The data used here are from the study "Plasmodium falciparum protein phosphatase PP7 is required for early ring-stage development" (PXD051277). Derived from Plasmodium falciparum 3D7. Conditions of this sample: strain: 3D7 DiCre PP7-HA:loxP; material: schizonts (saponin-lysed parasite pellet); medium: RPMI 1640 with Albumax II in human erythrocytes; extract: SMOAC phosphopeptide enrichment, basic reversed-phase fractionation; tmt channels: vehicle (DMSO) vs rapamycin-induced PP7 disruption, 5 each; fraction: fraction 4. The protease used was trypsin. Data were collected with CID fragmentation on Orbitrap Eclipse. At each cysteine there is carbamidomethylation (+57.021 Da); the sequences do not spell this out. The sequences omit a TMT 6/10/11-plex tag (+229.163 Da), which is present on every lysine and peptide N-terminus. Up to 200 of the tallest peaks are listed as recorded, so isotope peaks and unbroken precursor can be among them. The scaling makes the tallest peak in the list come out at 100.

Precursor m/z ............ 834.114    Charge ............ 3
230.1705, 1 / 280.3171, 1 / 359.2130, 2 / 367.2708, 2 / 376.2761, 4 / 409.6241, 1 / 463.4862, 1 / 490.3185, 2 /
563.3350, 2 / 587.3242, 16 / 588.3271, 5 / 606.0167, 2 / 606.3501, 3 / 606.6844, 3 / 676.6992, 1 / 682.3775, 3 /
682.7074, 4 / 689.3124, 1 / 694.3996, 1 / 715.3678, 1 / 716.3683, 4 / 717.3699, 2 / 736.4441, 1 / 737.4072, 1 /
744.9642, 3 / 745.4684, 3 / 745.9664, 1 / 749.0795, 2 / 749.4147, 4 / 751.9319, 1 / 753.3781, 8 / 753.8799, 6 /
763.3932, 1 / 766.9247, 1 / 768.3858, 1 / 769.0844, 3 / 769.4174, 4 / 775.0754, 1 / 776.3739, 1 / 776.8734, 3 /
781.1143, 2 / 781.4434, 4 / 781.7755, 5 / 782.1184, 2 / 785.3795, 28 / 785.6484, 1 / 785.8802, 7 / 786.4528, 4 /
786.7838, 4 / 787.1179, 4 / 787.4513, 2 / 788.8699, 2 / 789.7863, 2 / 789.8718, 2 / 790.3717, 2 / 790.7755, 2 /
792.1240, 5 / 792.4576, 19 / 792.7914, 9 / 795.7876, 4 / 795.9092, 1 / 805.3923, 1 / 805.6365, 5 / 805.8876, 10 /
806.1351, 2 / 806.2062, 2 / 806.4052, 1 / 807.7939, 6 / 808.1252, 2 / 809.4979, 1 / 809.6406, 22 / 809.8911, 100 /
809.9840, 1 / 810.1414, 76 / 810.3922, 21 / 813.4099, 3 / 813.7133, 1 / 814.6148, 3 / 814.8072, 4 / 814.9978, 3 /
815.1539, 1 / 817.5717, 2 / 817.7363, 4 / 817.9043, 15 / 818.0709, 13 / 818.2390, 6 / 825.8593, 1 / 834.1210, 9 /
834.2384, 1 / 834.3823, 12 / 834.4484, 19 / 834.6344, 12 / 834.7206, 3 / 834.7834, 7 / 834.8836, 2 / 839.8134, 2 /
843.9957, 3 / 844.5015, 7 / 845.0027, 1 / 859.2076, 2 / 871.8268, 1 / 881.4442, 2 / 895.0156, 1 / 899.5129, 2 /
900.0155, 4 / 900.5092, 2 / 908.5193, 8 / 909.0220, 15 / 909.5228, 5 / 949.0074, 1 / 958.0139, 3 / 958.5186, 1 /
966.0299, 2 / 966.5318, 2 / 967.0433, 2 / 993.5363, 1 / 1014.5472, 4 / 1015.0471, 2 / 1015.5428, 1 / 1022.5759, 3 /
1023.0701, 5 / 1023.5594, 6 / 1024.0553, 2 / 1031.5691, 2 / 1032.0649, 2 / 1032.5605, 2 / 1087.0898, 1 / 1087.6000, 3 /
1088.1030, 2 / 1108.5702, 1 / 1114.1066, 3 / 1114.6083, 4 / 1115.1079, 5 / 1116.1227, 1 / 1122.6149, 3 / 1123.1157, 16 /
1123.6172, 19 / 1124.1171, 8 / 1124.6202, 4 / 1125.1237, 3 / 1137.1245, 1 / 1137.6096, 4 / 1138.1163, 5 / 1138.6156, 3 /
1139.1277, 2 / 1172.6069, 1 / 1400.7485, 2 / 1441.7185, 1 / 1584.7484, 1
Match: EIDES(+79.97)EKEITQQRK (prob. 0.90)
Mods: phosphorylation on S5
Elemental formula: C95[13C]12H182N24[15N]3O38P
Theoretical neutral mass: 2499.3190 Da
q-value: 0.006
Protein match: ethanolamine kinase (PF3D7_1124600, Q8IIB7)
Protein's organism: Plasmodium falciparum
Measured neutral mass: 2499.320 Da
Stretches of unproven order: I2-D3, K7-I9, T10-R13
Peaks accounted for: y1 = 376.2761, y8++ = 744.9642, y9++ = 809.4979, b1 = 359.2130, b3 = 587.3242, b4 = 716.3683, b9++ = 806.4052, y10-H3PO4++ = 843.9957, y11-H3PO4++ = 908.5193, y12-H3PO4++ = 966.0299, y13-H3PO4++ = 1022.5759, cleaved tag = 230.1705, b3 iso1 = 588.3271, b4 iso1 = 717.3699, y8++ iso1 = 745.4684, y8++ iso2 = 745.9664, y11-H3PO4++ iso1 = 909.0220, y11-H3PO4++ iso2 = 909.5228, y12-H3PO4++ iso1 = 966.5318, y13-H3PO4++ iso1 = 1023.0701